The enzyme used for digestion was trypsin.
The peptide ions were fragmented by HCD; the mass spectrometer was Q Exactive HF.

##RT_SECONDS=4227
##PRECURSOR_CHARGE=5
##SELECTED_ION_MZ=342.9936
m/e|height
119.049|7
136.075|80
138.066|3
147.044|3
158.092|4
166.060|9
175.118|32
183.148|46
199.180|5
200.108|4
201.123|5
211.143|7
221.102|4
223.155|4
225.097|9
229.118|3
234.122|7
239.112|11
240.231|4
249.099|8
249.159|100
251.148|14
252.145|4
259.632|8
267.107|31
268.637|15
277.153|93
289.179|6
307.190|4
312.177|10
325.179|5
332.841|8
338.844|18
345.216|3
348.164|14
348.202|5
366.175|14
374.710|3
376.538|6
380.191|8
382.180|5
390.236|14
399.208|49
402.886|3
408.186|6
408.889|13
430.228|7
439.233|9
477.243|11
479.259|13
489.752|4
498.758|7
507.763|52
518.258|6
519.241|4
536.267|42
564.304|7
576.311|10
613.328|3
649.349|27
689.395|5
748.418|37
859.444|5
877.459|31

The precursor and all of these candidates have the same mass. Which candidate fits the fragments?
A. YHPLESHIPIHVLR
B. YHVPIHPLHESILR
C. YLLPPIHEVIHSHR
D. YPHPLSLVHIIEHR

Option C. b and y ions matched: 1 for A, 2 for B, 19 for C and 2 for D.

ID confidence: confident, 99%
Identified fragments: y1 = 175.118 | y2 = 312.177 | y3 = 399.208 | y3^2+ = 200.108 | y4 = 536.267 | y4^2+ = 268.637 | y5 = 649.349 | y5^2+ = 325.179 | y6 = 748.418 | y6^2+ = 374.710 | y7 = 877.459 | y7^2+ = 439.233 | y8^2+ = 507.763 | y8^3+ = 338.844 | y9^2+ = 564.304 | y9^3+ = 376.538 | y10^3+ = 408.889 | b2 = 277.153 | b3 = 390.236 | y1-NH3 = 158.092 | y3-NH3 = 382.180 | y4-H2O = 518.258 | y4-NH3 = 519.241 | y4-H2O^2+ = 259.632 | y7-H2O = 859.444 | y7-H2O^2+ = 430.228 | y8-H2O^2+ = 498.758 | a2 = 249.159 | internal LP-CO = 183.148 | internal EV-CO = 201.123 | internal LP = 211.143 | internal IH-CO = 223.155 | internal HS = 225.097 | internal EV = 229.118 | internal HE-CO = 239.112 | internal HE-H2O = 249.099 | internal IH = 251.148 | internal HE = 267.107 | internal HEV-H2O = 348.164 | internal PIH = 348.202 | internal HEV = 366.175 | internal IHE = 380.191 | internal PIHE = 477.243 | internal IHEV = 479.259 | internal PIHEV = 576.311 | internal PIHEVI = 689.395 | immonium Y = 136.075